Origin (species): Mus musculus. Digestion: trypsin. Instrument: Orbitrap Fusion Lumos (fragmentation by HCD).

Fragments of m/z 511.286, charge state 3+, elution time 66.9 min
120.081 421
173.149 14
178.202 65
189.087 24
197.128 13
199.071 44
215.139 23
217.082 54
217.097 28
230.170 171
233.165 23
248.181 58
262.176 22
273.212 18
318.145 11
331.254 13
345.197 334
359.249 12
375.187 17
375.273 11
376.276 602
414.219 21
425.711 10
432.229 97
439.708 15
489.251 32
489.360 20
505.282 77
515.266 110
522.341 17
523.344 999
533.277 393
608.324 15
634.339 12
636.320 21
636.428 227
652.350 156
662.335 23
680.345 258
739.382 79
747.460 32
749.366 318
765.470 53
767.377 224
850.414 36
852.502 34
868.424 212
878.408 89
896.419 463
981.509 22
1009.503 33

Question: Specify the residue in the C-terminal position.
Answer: The residue is lysine (K).

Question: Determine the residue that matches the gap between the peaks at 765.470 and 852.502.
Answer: The observed gap, 87.032, agrees with the residue mass of serine (S), 87.032.

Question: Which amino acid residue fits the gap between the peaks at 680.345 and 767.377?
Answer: The residue mass of serine (S) is 87.032, which matches the gap of 87.032.

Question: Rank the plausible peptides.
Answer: (+229.16)-N(+0.98)STFSELFK(+229.16) - 0.99

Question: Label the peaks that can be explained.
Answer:
120.081 → F immonium
189.087 → internal ST
199.071 → internal SE-H2O
217.082 → internal SE
230.170 → intact tag
262.176 → y2++
345.197 → b1
359.249 → y1-NH3
376.276 → y1
414.219 → b2-H2O
432.229 → b2
505.282 → precursor-H2O+++
515.266 → b3-H2O
523.344 → y2
533.277 → b3
636.428 → y3
652.350 → a4
662.335 → b4-H2O
680.345 → b4
739.382 → a5
747.460 → y4-H2O
749.366 → b5-H2O
765.470 → y4
767.377 → b5
852.502 → y5
868.424 → a6
878.408 → b6-H2O
896.419 → b6
981.509 → a7
1009.503 → b7

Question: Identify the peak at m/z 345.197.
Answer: The peak at m/z 345.197 is b1: the first residue (N), charge 1+.

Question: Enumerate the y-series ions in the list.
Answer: y1, y2, y3, y4 and y5.